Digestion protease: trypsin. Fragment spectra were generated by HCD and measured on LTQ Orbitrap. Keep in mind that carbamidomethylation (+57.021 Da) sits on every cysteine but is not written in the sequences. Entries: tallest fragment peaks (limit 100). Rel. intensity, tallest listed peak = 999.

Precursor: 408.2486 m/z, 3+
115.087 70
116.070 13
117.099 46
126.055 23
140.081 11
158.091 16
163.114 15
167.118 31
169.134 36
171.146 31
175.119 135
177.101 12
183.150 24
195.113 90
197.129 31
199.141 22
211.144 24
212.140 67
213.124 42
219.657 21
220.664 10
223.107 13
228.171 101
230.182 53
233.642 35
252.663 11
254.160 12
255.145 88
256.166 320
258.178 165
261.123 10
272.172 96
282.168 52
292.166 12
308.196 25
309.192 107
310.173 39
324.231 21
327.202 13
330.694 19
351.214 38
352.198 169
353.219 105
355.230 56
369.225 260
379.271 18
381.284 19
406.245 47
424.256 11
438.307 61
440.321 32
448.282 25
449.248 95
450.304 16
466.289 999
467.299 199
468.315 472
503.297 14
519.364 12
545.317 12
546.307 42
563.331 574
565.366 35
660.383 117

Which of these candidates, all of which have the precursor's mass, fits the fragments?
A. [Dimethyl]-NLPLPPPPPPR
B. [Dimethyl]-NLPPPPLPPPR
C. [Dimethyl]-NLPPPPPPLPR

A: [Dimethyl]-NLPLPPPPPPR. b and y ions matched to peaks: 10 for A, 6 for B and 4 for C.

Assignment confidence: 90%
Fragment annotation: 115.087 = a1, 158.091 = y1-NH3, 167.118 = internal PP-CO, 175.119 = y1, 183.150 = internal LP-CO, 195.113 = internal PP, 211.144 = internal LP, 228.171 = a2, 233.642 = y4++, 254.160 = y2-H2O, 255.145 = y2-NH3, 256.166 = b2, 272.172 = y2, 282.168 = y5++, 292.166 = internal PPP, 308.196 = internal PLP, 324.231 = internal LPL, 330.694 = y6++, 351.214 = y3-H2O, 352.198 = y3-NH3, 353.219 = b3, 369.225 = y3, 449.248 = y4-NH3, 546.307 = y5-NH3, 563.331 = y5, 660.383 = y6